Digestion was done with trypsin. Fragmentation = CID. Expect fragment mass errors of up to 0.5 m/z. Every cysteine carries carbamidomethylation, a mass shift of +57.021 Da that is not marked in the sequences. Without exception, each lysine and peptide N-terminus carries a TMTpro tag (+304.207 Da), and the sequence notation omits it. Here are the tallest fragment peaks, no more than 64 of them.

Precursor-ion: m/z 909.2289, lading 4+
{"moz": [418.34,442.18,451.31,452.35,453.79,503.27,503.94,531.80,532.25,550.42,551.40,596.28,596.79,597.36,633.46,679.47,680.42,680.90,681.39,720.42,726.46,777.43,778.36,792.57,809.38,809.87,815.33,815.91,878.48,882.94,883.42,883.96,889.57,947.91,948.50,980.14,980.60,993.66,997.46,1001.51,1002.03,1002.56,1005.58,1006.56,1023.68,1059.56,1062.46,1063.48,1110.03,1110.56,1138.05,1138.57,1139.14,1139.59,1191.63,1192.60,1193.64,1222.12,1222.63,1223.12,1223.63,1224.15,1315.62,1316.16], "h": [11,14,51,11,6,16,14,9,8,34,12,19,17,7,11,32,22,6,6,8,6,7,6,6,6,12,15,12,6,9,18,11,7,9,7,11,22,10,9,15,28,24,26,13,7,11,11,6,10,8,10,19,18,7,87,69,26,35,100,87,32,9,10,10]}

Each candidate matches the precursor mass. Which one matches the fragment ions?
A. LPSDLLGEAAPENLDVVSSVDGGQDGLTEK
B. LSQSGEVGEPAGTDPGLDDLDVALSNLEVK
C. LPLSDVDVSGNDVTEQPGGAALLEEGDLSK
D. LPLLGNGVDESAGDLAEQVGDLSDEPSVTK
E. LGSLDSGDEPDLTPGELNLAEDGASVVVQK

B
Count the b and y ions that match: 3 for A, 19 for B, 4 for C, 3 for D and 3 for E.

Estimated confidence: almost certain
Fragment assignments: y21++ (1222.63), b9 (1191.63), b9 M+1 (1192.60), y1 (451.31), y2 (550.42), y3 (679.47), b7 (1005.58), y16++ (1001.51), b7 M+1 (1006.56), y2 M+1 (551.40), y1 M+1 (452.35), b1 (418.34), y17++ (1059.56), b8 (1062.46), b3 (633.46), y6 (993.66), y19++ (1138.05), b4 (720.42), b5 (777.43), y4 (792.57), b8 M+1 (1063.48), a6 (878.48)